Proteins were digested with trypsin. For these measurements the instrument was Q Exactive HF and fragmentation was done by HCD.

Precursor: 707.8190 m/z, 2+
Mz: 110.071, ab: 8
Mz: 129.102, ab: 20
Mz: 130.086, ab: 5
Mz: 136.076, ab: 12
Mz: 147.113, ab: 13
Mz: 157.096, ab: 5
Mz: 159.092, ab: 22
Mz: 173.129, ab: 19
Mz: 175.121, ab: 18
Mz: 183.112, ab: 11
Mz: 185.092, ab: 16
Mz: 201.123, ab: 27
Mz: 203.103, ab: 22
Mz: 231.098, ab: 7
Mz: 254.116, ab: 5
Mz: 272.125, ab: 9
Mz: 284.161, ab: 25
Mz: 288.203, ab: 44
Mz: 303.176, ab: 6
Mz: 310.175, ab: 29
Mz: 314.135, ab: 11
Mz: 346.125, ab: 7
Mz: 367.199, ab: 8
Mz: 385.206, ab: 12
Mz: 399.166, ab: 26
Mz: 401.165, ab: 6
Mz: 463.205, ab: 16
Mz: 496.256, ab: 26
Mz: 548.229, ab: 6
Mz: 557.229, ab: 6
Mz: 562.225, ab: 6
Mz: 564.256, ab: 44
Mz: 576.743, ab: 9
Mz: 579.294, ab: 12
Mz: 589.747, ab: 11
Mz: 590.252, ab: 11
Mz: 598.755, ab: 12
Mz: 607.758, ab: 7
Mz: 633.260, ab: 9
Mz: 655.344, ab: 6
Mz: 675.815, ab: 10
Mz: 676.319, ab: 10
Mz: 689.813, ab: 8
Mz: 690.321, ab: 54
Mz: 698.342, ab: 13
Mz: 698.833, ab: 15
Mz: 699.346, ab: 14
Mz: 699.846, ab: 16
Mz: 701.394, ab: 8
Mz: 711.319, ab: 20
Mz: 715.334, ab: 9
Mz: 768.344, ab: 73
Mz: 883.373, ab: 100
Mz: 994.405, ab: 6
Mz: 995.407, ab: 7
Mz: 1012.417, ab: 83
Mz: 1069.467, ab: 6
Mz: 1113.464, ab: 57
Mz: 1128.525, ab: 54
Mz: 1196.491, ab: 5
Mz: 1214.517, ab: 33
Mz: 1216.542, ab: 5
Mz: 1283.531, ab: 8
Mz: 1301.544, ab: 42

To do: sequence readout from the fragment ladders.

The uncharged mass of the precursor at m/z 707.8190 (2+) is 1413.623 Da.

y-ion ladder, read starting at the C-terminus, from H2O plus a proton (19.018):
y1 175.121: +156.103 = R
y2 303.176: +128.055 = Q
y3 463.205: +160.029 = C(+57.02)
y4 564.256: +101.051 = T
y5 711.319: +147.063 = F
y6 768.344: +57.025 = G
y7 883.373: +115.029 = maybe D
y8 1012.417: +129.044 = E
y9 1113.464: +101.047 = T
y10 1214.517: +101.053 = T
y11 1301.544: +87.027 = S
From the final y ion to the whole peptide (MH+): 113.09 = L/I

These singly charged ions give only part of the sequence: LSTTE<gap 115.029>GFTC[+57.0215]QR. Read L as L or I.

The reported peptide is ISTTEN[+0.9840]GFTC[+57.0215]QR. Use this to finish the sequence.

N[+0.9840] accounts for the 115.029 gap (calc. 115.027).
The whole peptide comes to 1413.619 Da, against 1413.623 measured.

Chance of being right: 99%
Marked peaks:
173.129 a2
175.121 y1
183.112 b2-18
185.092 internal-TT-18
201.123 b2
203.103 internal-TT
231.098 internal-TE
284.161 b3-18
303.176 y2
346.125 internal-TEN[+0.9840]
385.206 b4-18
463.205 y3
548.229 y9-18^2
557.229 y9^2
564.256 y4
598.755 y10-18^2
607.758 y10^2
711.319 y5
768.344 y6
883.373 y7
994.405 y8-18
995.407 y8-18 M+1
1012.417 y8
1113.464 y9
1196.491 y10-18
1214.517 y10
1283.531 y11-18
1301.544 y11